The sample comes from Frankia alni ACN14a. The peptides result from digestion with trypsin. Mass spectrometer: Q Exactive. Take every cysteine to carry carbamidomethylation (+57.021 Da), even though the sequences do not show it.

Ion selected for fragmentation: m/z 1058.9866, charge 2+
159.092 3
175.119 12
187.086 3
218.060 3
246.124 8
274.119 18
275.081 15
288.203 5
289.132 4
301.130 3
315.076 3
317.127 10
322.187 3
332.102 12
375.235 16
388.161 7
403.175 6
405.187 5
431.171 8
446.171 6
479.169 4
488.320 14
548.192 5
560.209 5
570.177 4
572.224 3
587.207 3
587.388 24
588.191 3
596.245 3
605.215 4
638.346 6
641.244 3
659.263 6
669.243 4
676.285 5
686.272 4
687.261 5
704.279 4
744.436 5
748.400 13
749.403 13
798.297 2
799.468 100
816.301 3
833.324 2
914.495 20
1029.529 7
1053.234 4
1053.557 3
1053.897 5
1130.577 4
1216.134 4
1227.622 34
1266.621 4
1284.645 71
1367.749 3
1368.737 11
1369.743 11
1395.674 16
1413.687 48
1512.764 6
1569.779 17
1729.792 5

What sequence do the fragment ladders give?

Neutral mass 2115.959 Da (precursor m/z 1058.9866, 2+).

y ladder as read from the C-terminus, with water plus a proton (19.018) as the base:
y1 175.119: +156.101 = R
y2 288.203: +113.084 = L/I
y3 375.235: +87.032 = S
y4 488.320: +113.085 = L/I
y5 587.388: +99.068 = V
y7 799.468: +212.080 = a gap (could be D + P, in either order)
y8 914.495: +115.027 = D
y9 1029.529: +115.034 = D
y10 1130.577: +101.048 = T
y11 1227.622: +97.045 = P
y12 1284.645: +57.023 = G
y13 1413.687: +129.042 = E
y14 1512.764: +99.077 = V
y15 1569.779: +57.015 = G
Going from the last y ion to the whole peptide (MH+): 547.19 = a gap (residues unknown)

b-ion series, N-terminus onward, starting at 1.007 (a proton):
b2 274.119: +273.112 = a gap (could be C(+57.02) + L/I, or S + W, in either order)
b3 388.161: +114.042 = N
b4 548.192: +160.031 = C(+57.02)
b5 605.215: +57.023 = G
b6 704.279: +99.064 = V
b7 833.324: +129.045 = E

These singly charged ions give only part of the sequence: [gap 273.112]NCGVEGPTDD[gap 212.080]VLSLR. L stands for leucine or isoleucine, which have the same mass.

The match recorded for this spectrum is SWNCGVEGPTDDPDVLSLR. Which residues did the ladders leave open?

- SW: calculated 273.111, observed 273.112
- PD: calculated 212.080, observed 212.080
Whole peptide: calculated 2115.953 Da, measured 2115.959.

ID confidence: 99%
Peak labels:
y1	175.119
y2	288.203
y3	375.235
y4	488.320
y5	587.388
y7	799.468
y8	914.495
y9	1029.529
y10	1130.577
y11	1227.622
y12	1284.645
y13	1413.687
y14	1512.764
y15	1569.779
b2	274.119
b3	388.161
b4	548.192
b5	605.215
b6	704.279
b7	833.324
y13-H2O	1395.674
b5-H2O	587.207
b5-NH3	588.191
b6-H2O	686.272
b6-NH3	687.261
b7-NH3	816.301
a2	246.124
a6	676.285
int. CG	218.060
int. NC	275.081
int. WN	301.130
int. CGV	317.127
int. NCG	332.102
int. NCGV	431.171
int. CGVE	446.171
int. PTDDPD	641.244
immonium W	159.092